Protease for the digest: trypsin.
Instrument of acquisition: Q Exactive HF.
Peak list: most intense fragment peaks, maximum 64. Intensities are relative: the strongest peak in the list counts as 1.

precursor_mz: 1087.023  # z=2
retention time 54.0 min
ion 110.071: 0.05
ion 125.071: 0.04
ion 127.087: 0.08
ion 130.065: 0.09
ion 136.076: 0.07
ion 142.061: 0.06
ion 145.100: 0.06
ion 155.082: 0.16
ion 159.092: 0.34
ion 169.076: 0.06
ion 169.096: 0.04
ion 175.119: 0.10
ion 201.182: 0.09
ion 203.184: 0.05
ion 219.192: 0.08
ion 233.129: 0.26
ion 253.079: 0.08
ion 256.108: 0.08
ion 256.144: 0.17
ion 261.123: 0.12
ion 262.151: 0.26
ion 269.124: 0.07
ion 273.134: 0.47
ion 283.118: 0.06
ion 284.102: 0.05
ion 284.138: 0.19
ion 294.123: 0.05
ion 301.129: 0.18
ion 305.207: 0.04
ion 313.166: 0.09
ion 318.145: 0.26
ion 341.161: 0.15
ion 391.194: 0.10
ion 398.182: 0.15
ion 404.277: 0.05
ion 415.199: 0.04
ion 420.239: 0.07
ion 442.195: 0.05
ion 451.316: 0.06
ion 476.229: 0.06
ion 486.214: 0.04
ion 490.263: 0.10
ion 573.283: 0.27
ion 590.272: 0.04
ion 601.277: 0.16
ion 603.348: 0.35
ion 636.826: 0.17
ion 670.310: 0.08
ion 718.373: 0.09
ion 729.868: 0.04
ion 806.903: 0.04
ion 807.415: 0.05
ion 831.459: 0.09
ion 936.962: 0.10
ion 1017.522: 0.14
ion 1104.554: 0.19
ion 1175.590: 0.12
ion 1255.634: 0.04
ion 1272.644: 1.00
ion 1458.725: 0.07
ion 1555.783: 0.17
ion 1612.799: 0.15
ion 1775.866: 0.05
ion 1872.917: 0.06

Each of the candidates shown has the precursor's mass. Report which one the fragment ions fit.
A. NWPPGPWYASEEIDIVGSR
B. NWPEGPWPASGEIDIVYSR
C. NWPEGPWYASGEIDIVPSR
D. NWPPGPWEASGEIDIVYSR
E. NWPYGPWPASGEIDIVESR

It's E: NWPYGPWPASGEIDIVESR.

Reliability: 99%
Fragment matches: {"127.087": "internal-GP-CO", "136.076": "immonium Y", "155.082": "internal-GP", "159.092": "immonium W", "169.096": "internal-PA", "175.119": "y1", "233.129": "internal-PY-CO", "256.144": "internal-WP-CO", "261.123": "internal-PY", "262.151": "y2", "273.134": "a2", "283.118": "b2-H2O", "284.102": "b2-NH3", "284.138": "internal-WP", "301.129": "b2", "318.145": "internal-PYG", "341.161": "internal-GPW", "391.194": "y3", "398.182": "b3", "415.199": "internal-PYGP", "442.195": "internal-PASGE", "490.263": "y4", "601.277": "internal-PYGPW", "603.348": "y5", "636.826": "y12 2+", "718.373": "y6", "729.868": "y13 2+", "806.903": "y15 2+", "831.459": "y7", "936.962": "y17 2+", "1017.522": "y9", "1104.554": "y10", "1175.590": "y11", "1272.644": "y12", "1458.725": "y13", "1555.783": "y14", "1612.799": "y15", "1775.866": "y16", "1872.917": "y17"}